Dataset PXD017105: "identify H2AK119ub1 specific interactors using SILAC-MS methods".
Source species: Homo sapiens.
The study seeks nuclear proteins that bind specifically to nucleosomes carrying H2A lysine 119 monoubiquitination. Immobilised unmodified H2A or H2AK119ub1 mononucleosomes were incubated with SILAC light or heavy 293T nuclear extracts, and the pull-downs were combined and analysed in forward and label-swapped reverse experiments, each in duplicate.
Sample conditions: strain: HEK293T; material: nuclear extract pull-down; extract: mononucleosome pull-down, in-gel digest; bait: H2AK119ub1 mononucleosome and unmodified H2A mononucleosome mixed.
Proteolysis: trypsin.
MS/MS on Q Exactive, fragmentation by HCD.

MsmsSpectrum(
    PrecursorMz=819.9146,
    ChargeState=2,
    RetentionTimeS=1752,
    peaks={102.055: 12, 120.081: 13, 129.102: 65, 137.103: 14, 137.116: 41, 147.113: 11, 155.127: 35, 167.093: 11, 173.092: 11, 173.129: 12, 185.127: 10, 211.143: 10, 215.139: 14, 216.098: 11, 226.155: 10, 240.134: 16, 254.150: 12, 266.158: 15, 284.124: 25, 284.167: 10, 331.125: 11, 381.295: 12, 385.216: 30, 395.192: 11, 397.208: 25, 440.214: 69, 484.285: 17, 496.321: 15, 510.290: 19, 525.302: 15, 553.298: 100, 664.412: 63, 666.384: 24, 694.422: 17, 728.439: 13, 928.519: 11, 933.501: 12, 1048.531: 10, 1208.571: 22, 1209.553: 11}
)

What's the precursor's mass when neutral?
1637.815 Da, from (m/z − 1.00728) × 2.

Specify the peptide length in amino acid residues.
The peptide has 14 residues.

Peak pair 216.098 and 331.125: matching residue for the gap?
Observed 115.027, residue mass 115.027, matched to aspartate (D).

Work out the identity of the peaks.
155.127 = y1, 284.167 = y2, 385.216 = y3, 484.285 = y4, 694.422 = y6, 928.519 = y8, 216.098 = b2, 331.125 = b3, 137.116 = y1-18, 266.158 = y2-18, 102.055 = imm E, 120.081 = imm F

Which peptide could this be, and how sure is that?
TNDEDK[Label:13C(6)15N(2)]SFPIVTEK[Label:13C(6)15N(2)] 99%

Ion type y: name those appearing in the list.
y1, y2, y3, y4, y6 and y8.

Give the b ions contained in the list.
b2 and b3.